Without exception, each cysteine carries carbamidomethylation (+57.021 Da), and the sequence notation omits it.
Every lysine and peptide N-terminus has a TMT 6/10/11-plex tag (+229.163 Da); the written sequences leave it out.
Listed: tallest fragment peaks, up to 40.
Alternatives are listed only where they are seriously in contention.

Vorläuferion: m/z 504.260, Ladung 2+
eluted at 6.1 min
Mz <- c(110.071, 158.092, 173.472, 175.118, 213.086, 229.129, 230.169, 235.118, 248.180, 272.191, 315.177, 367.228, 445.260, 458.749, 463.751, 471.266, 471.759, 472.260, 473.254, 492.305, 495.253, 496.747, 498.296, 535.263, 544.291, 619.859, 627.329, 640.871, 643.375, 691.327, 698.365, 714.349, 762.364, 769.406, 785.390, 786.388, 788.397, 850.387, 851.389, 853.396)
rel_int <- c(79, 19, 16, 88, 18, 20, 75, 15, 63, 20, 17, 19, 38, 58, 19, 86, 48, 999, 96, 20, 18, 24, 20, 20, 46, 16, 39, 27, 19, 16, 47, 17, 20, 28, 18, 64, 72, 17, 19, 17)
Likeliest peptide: GADAM(ox)AAR
Confidence: 99%
Modifications: oxidation on M5 | Theoretical neutral mass: 1006.5069 Da | Matched intensity: 70% | Cleavages seen: 5 of 7 | Source protein: Putative dihydroorotate protein (CTHT_0037330, G0S7X5) | Species: Chaetomium thermophilum | Measured neutral mass: 1006.505 Da
Peak assignments:
  158.092 y1-NH3
  175.118 y1
  229.129 y2-NH3
  230.169 whole tag
  445.260 a3
  471.266 y5-CH4SO
  472.260 prec-CH4SO(2+)
  473.254 b3
  495.253 prec-H2O(2+)
  535.263 y5
  544.291 b4
  627.329 b5-CH4SO
  691.327 b5
  698.365 b6-CH4SO
  762.364 b6
  769.406 b7-CH4SO

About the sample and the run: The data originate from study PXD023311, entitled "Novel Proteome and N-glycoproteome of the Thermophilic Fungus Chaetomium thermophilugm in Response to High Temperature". The sample derives from Thermochaetoides thermophila. Recorded for this sample: strain: CGMCC 3.17990; material: mycelium; medium: CCM medium; time: 3 days growth; temperature: 30, 50 and 55 °C mixed in one TMT set; fraction: 12. Digestion of the proteins employed trypsin. The measurements used Q Exactive Plus as the mass spectrometer and HCD for fragmentation.